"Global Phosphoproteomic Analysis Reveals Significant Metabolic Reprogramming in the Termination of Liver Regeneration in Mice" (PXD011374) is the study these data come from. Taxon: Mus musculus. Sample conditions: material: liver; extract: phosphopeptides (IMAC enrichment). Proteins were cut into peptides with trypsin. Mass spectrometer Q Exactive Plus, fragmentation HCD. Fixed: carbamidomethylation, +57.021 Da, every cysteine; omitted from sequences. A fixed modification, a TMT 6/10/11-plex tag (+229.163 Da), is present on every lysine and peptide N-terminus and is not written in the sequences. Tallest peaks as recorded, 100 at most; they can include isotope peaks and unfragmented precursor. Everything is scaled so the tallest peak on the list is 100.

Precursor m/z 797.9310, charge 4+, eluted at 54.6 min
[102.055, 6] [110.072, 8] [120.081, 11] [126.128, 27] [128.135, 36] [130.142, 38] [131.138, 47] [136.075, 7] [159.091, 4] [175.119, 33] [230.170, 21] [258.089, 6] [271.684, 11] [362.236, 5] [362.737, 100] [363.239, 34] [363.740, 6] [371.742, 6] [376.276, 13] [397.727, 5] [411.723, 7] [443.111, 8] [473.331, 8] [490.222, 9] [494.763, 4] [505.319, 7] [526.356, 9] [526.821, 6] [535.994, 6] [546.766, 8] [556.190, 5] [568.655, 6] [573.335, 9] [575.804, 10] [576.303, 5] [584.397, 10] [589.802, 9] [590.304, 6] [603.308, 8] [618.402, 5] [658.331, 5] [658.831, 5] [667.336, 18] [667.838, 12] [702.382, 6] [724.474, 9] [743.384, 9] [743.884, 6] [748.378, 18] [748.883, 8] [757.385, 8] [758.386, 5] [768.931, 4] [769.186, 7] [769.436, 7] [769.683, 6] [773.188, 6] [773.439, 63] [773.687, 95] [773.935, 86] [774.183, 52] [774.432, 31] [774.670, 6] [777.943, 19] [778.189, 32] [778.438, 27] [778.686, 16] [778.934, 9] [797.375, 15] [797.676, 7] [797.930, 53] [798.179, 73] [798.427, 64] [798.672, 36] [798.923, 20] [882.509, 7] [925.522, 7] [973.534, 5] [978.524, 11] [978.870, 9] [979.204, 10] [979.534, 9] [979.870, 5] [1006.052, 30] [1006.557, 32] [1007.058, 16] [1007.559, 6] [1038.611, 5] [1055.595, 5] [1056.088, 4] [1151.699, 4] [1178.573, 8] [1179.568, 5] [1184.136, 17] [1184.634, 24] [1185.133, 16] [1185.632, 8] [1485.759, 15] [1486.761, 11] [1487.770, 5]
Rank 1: VGRLS(ph)PCVPAKPPLAEFEEGLLDR 0.99
Mods: phosphorylation on S5 | Formula: C134[13C]8H233N34[15N]2O42PS | Intensity explained: 64% | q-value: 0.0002 | Protein: NGFI-A-binding protein 2 (Nab2, Q61127) | Taxon: Mus musculus | Residues whose order the peaks leave open: V1-R3, L4-S5, P6-C7, P9-K11, P12-E18, G20-D23
Fragment matches: 175.119 is y1, 573.335 is y5, 702.382 is y6, 1485.759 is y13, 743.384 is y13++, 1055.595 is y17++, 1184.136 is y19++, 271.684 is b3++, 411.723 is b5++, 589.802 is b8++, 568.655 is b11+++, 724.474 is b5-H3PO4, 362.737 is b5-H3PO4++, 773.439 is prec-H3PO4++++, 797.930 is prec++++, 526.356 is internal PAK, 882.509 is internal PCVPAK, 102.055 is E immonium, 120.081 is F immonium, 230.170 is intact tag, 126.128 is tag reporter, 128.135 is tag reporter, 130.142 is tag reporter, 131.138 is tag reporter, 363.239 is b5-H3PO4++ M+1, 363.740 is b5-H3PO4++ M+2, 590.304 is b8++ M+1, 743.884 is y13++ M+1, 773.687 is prec-H3PO4++++ M+1, 773.935 is prec-H3PO4++++ M+2, 774.183 is prec-H3PO4++++ M+3, 798.179 is prec++++ M+1, 798.427 is prec++++ M+2, 798.672 is prec++++ M+3, 1056.088 is y17++ M+1, 1184.634 is y19++ M+1, 1185.133 is y19++ M+2, 1185.632 is y19++ M+3, 1486.761 is y13 M+1, 1487.770 is y13 M+2